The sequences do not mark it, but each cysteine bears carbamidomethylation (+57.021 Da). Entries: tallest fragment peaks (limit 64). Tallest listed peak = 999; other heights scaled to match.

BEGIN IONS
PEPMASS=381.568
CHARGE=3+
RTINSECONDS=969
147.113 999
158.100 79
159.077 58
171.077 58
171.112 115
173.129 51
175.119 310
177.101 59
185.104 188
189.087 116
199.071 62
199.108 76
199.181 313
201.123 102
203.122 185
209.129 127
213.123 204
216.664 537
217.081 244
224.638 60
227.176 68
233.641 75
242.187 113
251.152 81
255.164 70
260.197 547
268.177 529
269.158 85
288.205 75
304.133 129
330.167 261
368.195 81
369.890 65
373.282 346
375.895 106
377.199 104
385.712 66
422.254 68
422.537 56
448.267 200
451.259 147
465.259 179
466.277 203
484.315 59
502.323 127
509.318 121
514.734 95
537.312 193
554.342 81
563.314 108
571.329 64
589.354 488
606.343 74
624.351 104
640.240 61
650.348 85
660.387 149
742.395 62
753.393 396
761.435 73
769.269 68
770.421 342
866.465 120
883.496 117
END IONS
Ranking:
1. KRPTASEILK, 0.99
Mods: none
Formula: C50H91N15O15
Calculated monoisotopic mass: 1141.6819 Da
Intensity explained: 64%
Cleavages seen: 7 of 9
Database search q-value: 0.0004
Observed mass: 1141.682 Da
Peak labels:
y1 147.113
y2 260.197
y3 373.282
y4 502.323
y5 589.354
y6 660.387
y7 761.435
b5 554.342
b7 770.421
b7++ 385.712
b8 883.496
y2-H2O 242.187
y4-H2O 484.315
b2-NH3 268.177
b4-NH3 466.277
b4-NH3++ 233.641
b5-NH3 537.312
b5-NH3++ 269.158
b6-NH3 624.351
b7-NH3 753.393
b7-NH3++ 377.199
b8-NH3 866.465
p-NH3+++ 375.895
internal AS 159.077
internal PT-CO 171.112
internal SE-CO 189.087
internal SE-H2O 199.071
internal PT 199.108
internal IL-CO 199.181
internal SE 217.081
internal IL 227.176
internal SEI 330.167

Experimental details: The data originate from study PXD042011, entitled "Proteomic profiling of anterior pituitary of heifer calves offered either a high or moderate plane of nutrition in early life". Sample source (organism): Bos taurus. Sample conditions: material: anterior pituitary; time: 21 weeks of age. Cleaved with trypsin. MS instrument: Q Exactive HF | fragmentation: HCD.